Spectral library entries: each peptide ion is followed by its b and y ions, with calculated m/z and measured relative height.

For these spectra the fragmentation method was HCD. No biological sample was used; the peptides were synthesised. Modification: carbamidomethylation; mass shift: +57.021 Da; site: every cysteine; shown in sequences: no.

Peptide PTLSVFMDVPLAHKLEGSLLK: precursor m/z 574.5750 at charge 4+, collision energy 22
```text
MZ:990.50; rel:3; ann:b9
MZ:899.50; rel:2; ann:y16++
MZ:891.43; rel:26; ann:b8
MZ:825.97; rel:14; ann:y15++
MZ:776.40; rel:1; ann:b7
MZ:760.45; rel:29; ann:y14++
MZ:733.41; rel:2; ann:y20+++
MZ:702.93; rel:8; ann:y13++
MZ:699.73; rel:3; ann:y19+++
MZ:653.40; rel:100; ann:y12++
MZ:645.36; rel:18; ann:b6
MZ:604.87; rel:3; ann:y11++
MZ:600.00; rel:6; ann:y16+++
MZ:550.98; rel:8; ann:y15+++
MZ:548.33; rel:3; ann:y10++
MZ:507.30; rel:2; ann:y14+++
MZ:498.29; rel:11; ann:b5
MZ:468.96; rel:15; ann:y13+++
MZ:435.93; rel:29; ann:y12+++
MZ:399.22; rel:2; ann:b4
MZ:312.19; rel:1; ann:b3
MZ:199.11; rel:1; ann:b2
MZ:187.14; rel:1; ann:y3++
MZ:147.11; rel:1; ann:y1
```

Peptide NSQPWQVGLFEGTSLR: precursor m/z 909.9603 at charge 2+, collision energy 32
```text
MZ:1617.84; rel:1; ann:y14
MZ:1489.78; rel:82; ann:y13
MZ:1392.73; rel:12; ann:y12
MZ:1206.65; rel:35; ann:y11
MZ:1078.59; rel:53; ann:y10
MZ:1010.51; rel:1; ann:b9
MZ:979.52; rel:100; ann:y9
MZ:922.50; rel:11; ann:y8
MZ:897.42; rel:1; ann:b8
MZ:840.40; rel:4; ann:b7
MZ:809.42; rel:25; ann:y14++
MZ:809.42; rel:25; ann:y7
MZ:745.39; rel:19; ann:y13++
MZ:741.33; rel:3; ann:b6
MZ:696.87; rel:2; ann:y12++
MZ:662.35; rel:12; ann:y6
MZ:613.27; rel:3; ann:b5
MZ:603.83; rel:1; ann:y11++
MZ:533.30; rel:21; ann:y5
MZ:476.28; rel:2; ann:y4
MZ:427.19; rel:2; ann:b4
MZ:375.24; rel:4; ann:y3
MZ:330.14; rel:23; ann:b3
MZ:288.20; rel:2; ann:y2
MZ:202.08; rel:7; ann:b2
MZ:175.12; rel:7; ann:y1
```

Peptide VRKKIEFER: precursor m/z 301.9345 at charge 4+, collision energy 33
```text
MZ:693.36; rel:3; ann:y5
MZ:580.27; rel:6; ann:y4
MZ:512.37; rel:17; ann:b4
MZ:451.23; rel:35; ann:y3
MZ:384.27; rel:28; ann:b3
MZ:377.75; rel:3; ann:b6++
MZ:313.23; rel:10; ann:b5++
MZ:304.16; rel:100; ann:y2
MZ:256.69; rel:12; ann:b4++
MZ:256.18; rel:19; ann:b2
MZ:252.17; rel:3; ann:b6+++
MZ:226.12; rel:9; ann:y3++
MZ:175.12; rel:94; ann:y1
MZ:128.59; rel:1; ann:b2++
```

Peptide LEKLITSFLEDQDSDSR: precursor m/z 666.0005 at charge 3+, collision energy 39
```text
MZ:1064.45; rel:6; ann:y9
MZ:951.36; rel:28; ann:y8
MZ:932.55; rel:6; ann:b8
MZ:822.32; rel:29; ann:y7
MZ:785.48; rel:6; ann:b7
MZ:707.30; rel:23; ann:y6
MZ:597.40; rel:4; ann:b5
MZ:579.24; rel:24; ann:y5
MZ:484.31; rel:14; ann:b4
MZ:464.21; rel:33; ann:y4
MZ:377.18; rel:9; ann:y3
MZ:371.23; rel:7; ann:b3
MZ:262.15; rel:100; ann:y2
MZ:243.13; rel:21; ann:b2
MZ:175.12; rel:49; ann:y1
```

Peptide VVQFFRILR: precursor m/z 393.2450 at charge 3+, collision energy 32
```text
MZ:851.53; rel:1; ann:y6
MZ:704.46; rel:1; ann:y5
MZ:557.39; rel:1; ann:y4
MZ:539.83; rel:79; ann:y8++
MZ:490.30; rel:100; ann:y7++
MZ:426.27; rel:22; ann:y6++
MZ:401.29; rel:12; ann:y3
MZ:352.73; rel:6; ann:y5++
MZ:327.20; rel:1; ann:b3
MZ:288.20; rel:8; ann:y2
MZ:279.20; rel:3; ann:y4++
MZ:199.14; rel:8; ann:b2
MZ:175.12; rel:39; ann:y1
```

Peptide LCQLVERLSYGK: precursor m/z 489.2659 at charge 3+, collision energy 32
```text
MZ:1064.61; rel:8; ann:y9
MZ:951.53; rel:15; ann:y8
MZ:852.46; rel:11; ann:y7
MZ:723.41; rel:6; ann:y6
MZ:676.85; rel:100; ann:y11++
MZ:614.33; rel:7; ann:b5
MZ:596.84; rel:67; ann:y10++
MZ:532.81; rel:36; ann:y9++
MZ:515.26; rel:5; ann:b4
MZ:476.27; rel:33; ann:y8++
MZ:454.23; rel:8; ann:y4
MZ:426.73; rel:7; ann:y7++
MZ:402.18; rel:12; ann:b3
MZ:367.20; rel:12; ann:y3
MZ:362.21; rel:4; ann:y6++
MZ:274.12; rel:30; ann:b2
MZ:204.13; rel:28; ann:y2
MZ:147.11; rel:42; ann:y1
```

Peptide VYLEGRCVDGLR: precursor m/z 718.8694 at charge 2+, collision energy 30
```text
MZ:1262.62; rel:8; ann:b11
MZ:1149.54; rel:3; ann:b10
MZ:1092.51; rel:86; ann:b9
MZ:977.49; rel:2; ann:b8
MZ:932.47; rel:1; ann:y8
MZ:669.34; rel:4; ann:y11++
MZ:587.80; rel:3; ann:y10++
MZ:559.32; rel:1; ann:y5
MZ:531.26; rel:2; ann:y9++
MZ:505.27; rel:1; ann:b4
MZ:489.25; rel:1; ann:b8++
MZ:466.74; rel:27; ann:y8++
MZ:460.25; rel:1; ann:y4
MZ:376.22; rel:4; ann:b3
MZ:345.22; rel:100; ann:y3
MZ:263.14; rel:18; ann:b2
MZ:175.12; rel:22; ann:y1
```

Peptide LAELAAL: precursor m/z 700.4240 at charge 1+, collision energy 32
```text
MZ:569.33; rel:45; ann:b6
MZ:516.30; rel:3; ann:y5
MZ:498.29; rel:67; ann:b5
MZ:427.26; rel:44; ann:b4
MZ:387.26; rel:11; ann:y4
MZ:314.17; rel:100; ann:b3
MZ:274.18; rel:2; ann:y3
MZ:203.14; rel:9; ann:y2
MZ:185.13; rel:31; ann:b2
MZ:132.10; rel:1; ann:y1
```

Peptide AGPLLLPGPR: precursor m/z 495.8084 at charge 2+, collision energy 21
```text
MZ:919.57; rel:1; ann:y9
MZ:862.55; rel:2; ann:y8
MZ:816.50; rel:1; ann:b9
MZ:765.50; rel:6; ann:y7
MZ:719.45; rel:1; ann:b8
MZ:662.42; rel:1; ann:b7
MZ:652.41; rel:35; ann:y6
MZ:565.37; rel:36; ann:b6
MZ:539.33; rel:58; ann:y5
MZ:460.29; rel:8; ann:y9++
MZ:452.29; rel:36; ann:b5
MZ:431.78; rel:100; ann:y8++
MZ:426.25; rel:73; ann:y4
MZ:339.20; rel:13; ann:b4
MZ:329.19; rel:2; ann:y3
MZ:272.17; rel:1; ann:y2
MZ:226.12; rel:7; ann:b3
MZ:175.12; rel:1; ann:y1
MZ:129.07; rel:1; ann:b2
```

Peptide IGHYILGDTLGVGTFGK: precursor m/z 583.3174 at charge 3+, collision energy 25
```text
MZ:1140.60; rel:6; ann:b11
MZ:1083.58; rel:1; ann:b10
MZ:1051.54; rel:1; ann:y11
MZ:994.52; rel:1; ann:y10
MZ:970.50; rel:27; ann:b9
MZ:879.49; rel:2; ann:y9
MZ:869.45; rel:9; ann:b8
MZ:778.45; rel:13; ann:y8
MZ:754.42; rel:3; ann:b7
MZ:697.40; rel:7; ann:b6
MZ:665.36; rel:100; ann:y7
MZ:648.85; rel:1; ann:b13++
MZ:620.34; rel:1; ann:b12++
MZ:608.34; rel:14; ann:y6
MZ:584.32; rel:11; ann:b5
MZ:582.82; rel:1; ann:y12++
MZ:570.81; rel:6; ann:b11++
MZ:542.30; rel:3; ann:b10++
MZ:509.27; rel:33; ann:y5
MZ:497.76; rel:1; ann:y10++
MZ:485.75; rel:20; ann:b9++
MZ:471.24; rel:4; ann:b4
MZ:452.25; rel:4; ann:y4
MZ:440.25; rel:2; ann:y9++
MZ:435.23; rel:5; ann:b8++
MZ:389.73; rel:6; ann:y8++
MZ:351.20; rel:4; ann:y3
MZ:349.21; rel:1; ann:b6++
MZ:333.18; rel:1; ann:y7++
MZ:308.17; rel:2; ann:b3
MZ:304.67; rel:2; ann:y6++
MZ:204.13; rel:4; ann:y2
MZ:171.11; rel:2; ann:b2
MZ:147.11; rel:1; ann:y1
```

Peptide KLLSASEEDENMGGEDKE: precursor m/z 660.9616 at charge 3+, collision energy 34
```text
MZ:1216.57; rel:12; ann:b11
MZ:1102.53; rel:14; ann:b10
MZ:973.48; rel:27; ann:b9
MZ:879.35; rel:18; ann:y8
MZ:765.31; rel:21; ann:y7
MZ:729.41; rel:17; ann:b7
MZ:674.31; rel:8; ann:b12++
MZ:634.27; rel:100; ann:y6
MZ:600.37; rel:10; ann:b6
MZ:577.25; rel:25; ann:y5
MZ:520.22; rel:9; ann:y4
MZ:513.34; rel:20; ann:b5
MZ:442.30; rel:10; ann:b4
MZ:391.18; rel:24; ann:y3
MZ:355.27; rel:20; ann:b3
MZ:276.16; rel:36; ann:y2
MZ:242.19; rel:8; ann:b2
MZ:148.06; rel:75; ann:y1
```

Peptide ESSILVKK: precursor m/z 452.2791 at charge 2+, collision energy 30
```text
MZ:774.51; rel:10; ann:y7
MZ:687.48; rel:36; ann:y6
MZ:600.44; rel:22; ann:y5
MZ:487.36; rel:100; ann:y4
MZ:387.76; rel:13; ann:y7++
MZ:374.28; rel:45; ann:y3
MZ:344.24; rel:10; ann:y6++
MZ:275.21; rel:77; ann:y2
MZ:217.08; rel:11; ann:b2
MZ:147.11; rel:64; ann:y1
```